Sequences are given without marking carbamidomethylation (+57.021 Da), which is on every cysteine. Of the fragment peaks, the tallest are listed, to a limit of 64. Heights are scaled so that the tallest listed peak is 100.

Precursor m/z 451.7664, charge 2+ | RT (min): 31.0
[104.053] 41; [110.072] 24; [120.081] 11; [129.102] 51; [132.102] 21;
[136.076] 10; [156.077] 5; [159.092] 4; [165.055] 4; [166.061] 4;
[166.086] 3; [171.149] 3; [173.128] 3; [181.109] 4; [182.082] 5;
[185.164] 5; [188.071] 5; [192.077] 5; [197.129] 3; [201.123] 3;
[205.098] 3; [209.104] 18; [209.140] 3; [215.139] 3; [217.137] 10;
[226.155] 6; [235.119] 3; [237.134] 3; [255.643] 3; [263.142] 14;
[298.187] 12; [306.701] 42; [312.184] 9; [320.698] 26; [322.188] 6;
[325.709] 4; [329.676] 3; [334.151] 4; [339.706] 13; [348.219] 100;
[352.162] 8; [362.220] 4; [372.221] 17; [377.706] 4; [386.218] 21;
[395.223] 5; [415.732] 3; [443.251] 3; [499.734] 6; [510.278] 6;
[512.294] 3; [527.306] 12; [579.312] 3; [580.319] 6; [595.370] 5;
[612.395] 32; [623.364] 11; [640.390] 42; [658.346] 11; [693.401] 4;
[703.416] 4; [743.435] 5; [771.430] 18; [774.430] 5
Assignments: 132.10 is y1 +L, 263.14 is y2 +M, 774.43 is y7, 527.31 is b5, 640.39 is b6 +I, 320.70 is b6++, 771.43 is b7 +M, 386.22 is b7++, 510.28 is b5-NH3, 255.64 is b5-NH3++, 623.36 is b6-NH3, 312.18 is b6-NH3++, 377.71 is b7-NH3++, 612.40 is a6, 743.44 is a7, 443.25 is prec-NH3++, 104.05 is immonium M
Candidate sequences:
* KARGNIML (prob. 0.95)
Mods: none
Calculated mass: 901.5168 Da
Mass error: +1.6 ppm
Intensity explained: 37%
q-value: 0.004
Neutral mass: 901.518 Da
Stretches of unproven order: A2-N5

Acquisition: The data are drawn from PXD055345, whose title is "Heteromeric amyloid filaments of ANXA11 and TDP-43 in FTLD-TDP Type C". Derived from Homo sapiens. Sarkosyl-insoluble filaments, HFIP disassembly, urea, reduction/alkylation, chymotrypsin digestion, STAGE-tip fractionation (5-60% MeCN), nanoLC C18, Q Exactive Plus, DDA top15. The sample: material: prefrontal cortex, sarkosyl-insoluble filament extract; clinical group: FTLD-TDP type C; extract: sarkosyl-insoluble, chymotrypsin digest; fraction: 3. The proteins had been digested by chymotrypsin. Recorded with HCD fragmentation (instrument: Q Exactive Plus).